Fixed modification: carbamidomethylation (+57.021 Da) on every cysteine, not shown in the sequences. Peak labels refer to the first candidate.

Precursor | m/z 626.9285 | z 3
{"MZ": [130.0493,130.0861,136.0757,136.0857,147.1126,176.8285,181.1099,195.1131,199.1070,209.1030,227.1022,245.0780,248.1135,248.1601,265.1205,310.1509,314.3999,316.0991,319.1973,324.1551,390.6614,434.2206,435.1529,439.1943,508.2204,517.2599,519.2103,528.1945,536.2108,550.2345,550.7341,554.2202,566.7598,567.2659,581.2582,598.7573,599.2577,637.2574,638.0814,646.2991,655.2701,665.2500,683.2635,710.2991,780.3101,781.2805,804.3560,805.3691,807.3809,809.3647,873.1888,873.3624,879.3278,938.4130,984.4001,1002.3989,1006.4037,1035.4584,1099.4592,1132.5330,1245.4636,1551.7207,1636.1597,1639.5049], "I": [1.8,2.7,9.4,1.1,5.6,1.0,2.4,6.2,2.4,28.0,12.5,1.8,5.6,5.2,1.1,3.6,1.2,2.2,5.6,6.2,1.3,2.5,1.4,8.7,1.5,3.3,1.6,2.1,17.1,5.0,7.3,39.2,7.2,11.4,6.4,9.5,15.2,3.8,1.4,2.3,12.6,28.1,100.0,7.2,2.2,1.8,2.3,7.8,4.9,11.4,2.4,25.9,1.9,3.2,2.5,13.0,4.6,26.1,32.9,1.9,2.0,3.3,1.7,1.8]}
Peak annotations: y1-17 (130.0861), imm. Y (136.0757), y1 (147.1126), a2 (181.1099), internal-PP (195.1131), internal-EP-28 (199.1070), b2 (209.1030), internal-EP (227.1022), internal-ED (245.0780), y2 (248.1601), b3 (310.1509), y3 (319.1973), internal-EPP (324.1551), b7^2+ (390.6614), y4 (434.2206), internal-M[Oxidation]DAT (435.1529), b4 (439.1943), y5-64 (517.2599), internal-PEYE (519.2103), b5-18 (536.2108), y9^2+ (550.2345), b5 (554.2202), y10-64^2+ (566.7598), y5 (581.2582), y10^2+ (598.7573), y6-64 (646.2991), a6 (655.2701), b6-18 (665.2500), b6 (683.2635), y6 (710.2991), b7 (780.3101), y7-64 (809.3647), y7 (873.3624), y8-64 (938.4130), y8-18 (984.4001), y8 (1002.3989), b9 (1006.4037), y9-64 (1035.4584), y9 (1099.4592)
Sequences that fit:
1. HATEDEPPEYEM[Oxidation]DATK (secure, 99%)
Modified residues: oxidation on M12
Chemical formula: C78H115N19O33S
Calculated mass: 1877.7625 Da
Precursor error: +0.6 ppm
Matched intensity: 84%
Bonds covered: 14 of 15
Protein: Enoyl reductase (ER) domain-containing protein (SMACR_00250, A0A8S9A423)
Organism: Sordaria macrospora

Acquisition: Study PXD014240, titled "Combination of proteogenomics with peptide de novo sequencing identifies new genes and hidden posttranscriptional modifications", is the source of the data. In terms of species, the sample is from Sordaria macrospora. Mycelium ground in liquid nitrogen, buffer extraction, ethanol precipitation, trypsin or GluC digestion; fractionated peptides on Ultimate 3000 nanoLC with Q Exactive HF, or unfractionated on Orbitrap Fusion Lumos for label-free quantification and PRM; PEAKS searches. Conditions of this sample: strain: R19027 (wild type); genotype: wild type; genome: PRJNA391581; material: mycelium; time: 7 days; medium: BMM liquid medium; method: trypsin digestion, pH 8. Digestion of the proteins employed trypsin.